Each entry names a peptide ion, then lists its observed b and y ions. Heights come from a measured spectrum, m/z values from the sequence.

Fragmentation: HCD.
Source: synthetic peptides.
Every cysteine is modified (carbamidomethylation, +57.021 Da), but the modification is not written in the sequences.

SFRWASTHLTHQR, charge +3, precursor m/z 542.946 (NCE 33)
```text
- 175.119, 20 "y1"
- 220.622, 3 "y3^2"
- 235.108, 5 "b2"
- 271.146, 4 "y4^2"
- 303.178, 10 "y2"
- 324.666, 1 "b5^2"
- 327.688, 6 "y5^2"
- 391.209, 6 "b3"
- 396.217, 24 "y6^2"
- 440.236, 28 "y3"
- 446.741, 3 "y7^2"
- 487.236, 34 "b8^2"
- 490.257, 3 "y8^2"
- 525.776, 3 "y9^2"
- 541.284, 100 "y4"
- 543.778, 13 "b9^2"
- 594.301, 8 "b10^2"
- 618.815, 4 "y10^2"
- 648.325, 7 "b5"
- 654.368, 71 "y5"
- 662.831, 2 "b11^2"
- 696.866, 2 "y11^2"
- 726.860, 5 "b12^2"
- 735.357, 13 "b6"
- 791.427, 10 "y6"
- 836.405, 49 "b7"
- 892.475, 2 "y7"
- 973.464, 13 "b8"
- 1086.548, 1 "b9"
```

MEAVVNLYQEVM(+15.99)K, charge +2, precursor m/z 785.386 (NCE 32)
```text
- 147.113, 6 "y1"
- 261.090, 68 "b2"
- 294.148, 17 "y2"
- 332.127, 100 "b3"
- 393.217, 9 "y3"
- 431.196, 22 "b4"
- 522.259, 11 "y4"
- 530.264, 3 "b5"
- 570.292, 1 "y9^2"
- 644.307, 1 "b6"
- 650.318, 11 "y5"
- 757.391, 3 "b7"
- 813.381, 23 "y6"
- 926.465, 9 "y7"
- 1040.508, 25 "y8"
- 1139.577, 32 "y9"
- 1238.645, 8 "y10"
- 1309.682, 5 "y11"
```

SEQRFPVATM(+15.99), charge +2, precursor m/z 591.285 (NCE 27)
```text
- 166.053, 78 "y1"
- 217.082, 8 "b2"
- 267.101, 84 "y2"
- 324.659, 1 "b5^2"
- 338.138, 32 "y3"
- 345.140, 1 "b3"
- 373.185, 4 "b6^2"
- 422.719, 3 "b7^2"
- 437.206, 2 "y4"
- 458.238, 5 "b8^2"
- 483.247, 2 "y8^2"
- 501.242, 15 "b4"
- 508.762, 5 "b9^2"
- 534.259, 17 "y5"
- 648.310, 31 "b5"
- 681.328, 6 "y6"
- 745.363, 2 "b6"
- 837.429, 7 "y7"
- 844.431, 81 "b7"
- 915.468, 100 "b8"
- 965.487, 12 "y8"
- 1016.516, 50 "b9"
```

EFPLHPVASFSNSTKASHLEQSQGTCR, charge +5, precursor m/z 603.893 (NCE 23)
```text
- 175.119, 10 "y1"
- 277.118, 43 "b2"
- 311.142, 6 "y5^2"
- 335.150, 9 "y2"
- 418.688, 9 "y7^2"
- 436.197, 7 "y3"
- 493.219, 58 "y4"
- 539.751, 8 "y9^2"
- 548.279, 16 "b15^3"
- 621.277, 17 "y5"
- 630.962, 28 "y17^3"
- 663.828, 17 "b12^2"
- 679.985, 33 "y18^3"
- 684.350, 13 "b19^3"
- 708.309, 23 "y6"
- 708.996, 49 "y19^3"
- 727.364, 15 "b20^3"
- 732.675, 56 "y20^3"
- 798.049, 100 "y22^3"
- 799.061, 56 "b22^3"
- 1689.797, 5 "y15"
```

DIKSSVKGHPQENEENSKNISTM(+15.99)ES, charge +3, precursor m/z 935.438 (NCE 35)
```text
- 106.050, 10 "y1"
- 229.118, 11 "b2"
- 235.092, 15 "y2"
- 357.213, 22 "b3"
- 382.128, 76 "y3"
- 444.245, 38 "b4"
- 476.764, 15 "b9^2"
- 483.176, 36 "y4"
- 525.291, 12 "b10^2"
- 531.277, 17 "b5"
- 570.208, 18 "y5"
- 589.320, 13 "b11^2"
- 628.277, 6 "y11^2"
- 630.346, 17 "b6"
- 653.841, 20 "b12^2"
- 683.292, 9 "y6"
- 710.863, 20 "b13^2"
- 758.441, 16 "b7"
- 775.384, 16 "b14^2"
- 815.462, 13 "b8"
- 839.905, 26 "b15^2"
- 896.927, 28 "b16^2"
- 926.897, 21 "y16^2"
- 940.443, 34 "b17^2"
- 952.521, 100 "b9"
- 1004.490, 30 "b18^2"
- 1061.512, 25 "b19^2"
- 1118.054, 21 "b20^2"
- 1126.505, 10 "y10"
- 1161.570, 8 "b21^2"
- 1224.551, 12 "y22^2"
```

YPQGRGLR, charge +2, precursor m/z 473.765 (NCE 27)
```text
- 175.119, 73 "y1"
- 261.123, 10 "b2"
- 279.677, 5 "y5^2"
- 343.706, 24 "y6^2"
- 345.224, 11 "y3"
- 389.182, 6 "b3"
- 392.233, 100 "y7^2"
- 558.347, 11 "y5"
- 602.305, 11 "b5"
- 686.406, 12 "y6"
- 772.410, 59 "b7"
```

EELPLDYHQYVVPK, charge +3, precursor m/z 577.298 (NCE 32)
```text
- 147.113, 13 "y1"
- 244.166, 100 "y2"
- 259.092, 34 "b2"
- 343.234, 10 "y3"
- 435.745, 8 "y7^2"
- 442.302, 2 "y4"
- 517.277, 14 "y8^2"
- 574.790, 21 "y9^2"
- 605.366, 5 "y5"
- 631.332, 21 "y10^2"
- 679.859, 73 "y11^2"
- 733.424, 8 "y6"
- 736.401, 6 "y12^2"
- 870.483, 7 "y7"
- 1033.547, 4 "y8"
- 1148.573, 9 "y9"
```

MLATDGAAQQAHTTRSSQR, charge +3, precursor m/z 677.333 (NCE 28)
```text
- 175.119, 1 "y1"
- 245.132, 29 "b2"
- 316.169, 12 "b3"
- 317.175, 1 "y5^2"
- 417.217, 3 "b4"
- 418.223, 1 "y7^2"
- 522.271, 1 "y9^2"
- 532.244, 2 "b5"
- 586.300, 3 "y10^2"
- 650.329, 4 "y11^2"
- 685.848, 14 "y12^2"
- 721.366, 5 "y13^2"
- 749.877, 34 "y14^2"
- 777.378, 1 "b15^2"
- 807.391, 32 "y15^2"
- 857.914, 49 "y16^2"
- 893.433, 100 "y17^2"
- 949.975, 15 "y18^2"
```

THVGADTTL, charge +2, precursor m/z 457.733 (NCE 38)
```text
- 132.102, 52 "y1"
- 233.150, 18 "y2"
- 239.114, 100 "b2"
- 338.182, 52 "b3"
- 395.204, 13 "b4"
- 407.209, 2 "y8^2"
- 466.241, 19 "b5"
- 581.268, 23 "b6"
- 682.315, 7 "b7"
- 783.363, 1 "b8"
```

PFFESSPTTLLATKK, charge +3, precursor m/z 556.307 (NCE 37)
```text
- 147.113, 29 "y1"
- 245.128, 81 "b2"
- 275.208, 42 "y2"
- 280.692, 4 "y5^2"
- 337.234, 4 "y6^2"
- 376.255, 49 "y3"
- 387.758, 2 "y7^2"
- 392.197, 35 "b3"
- 447.293, 92 "y4"
- 486.808, 25 "y9^2"
- 521.239, 44 "b4"
- 530.324, 4 "y10^2"
- 560.377, 100 "y5"
- 573.840, 2 "y11^2"
- 608.271, 15 "b5"
- 638.361, 2 "y12^2"
- 673.461, 45 "y6"
- 695.304, 32 "b6"
- 711.896, 3 "y13^2"
- 774.508, 55 "y7"
- 875.556, 29 "y8"
- 893.404, 4 "b8"
- 972.609, 35 "y9"
- 994.452, 5 "b9"
- 1059.641, 8 "y10"
- 1146.673, 18 "y11"
- 1275.715, 5 "y12"
```

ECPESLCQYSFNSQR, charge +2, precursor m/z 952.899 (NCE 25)
```text
- 175.119, 2 "y1"
- 290.081, 12 "b2"
- 303.178, 2 "y2"
- 387.133, 2 "b3"
- 390.210, 5 "y3"
- 504.252, 7 "y4"
- 516.176, 2 "b4"
- 595.256, 1 "y9^2"
- 603.208, 2 "b5"
- 651.321, 6 "y5"
- 695.314, 1 "y11^2"
- 716.292, 3 "b6"
- 738.353, 18 "y6"
- 808.362, 100 "y13^2"
- 876.323, 2 "b7"
- 888.377, 4 "y14^2"
- 901.416, 13 "y7"
- 1004.381, 1 "b8"
- 1029.475, 11 "y8"
- 1167.445, 3 "b9"
- 1189.505, 29 "y9"
- 1254.477, 1 "b10"
- 1302.590, 9 "y10"
- 1389.622, 14 "y11"
- 1401.545, 1 "b11"
- 1515.588, 1 "b12"
- 1518.664, 2 "y12"
- 1615.717, 18 "y13"
```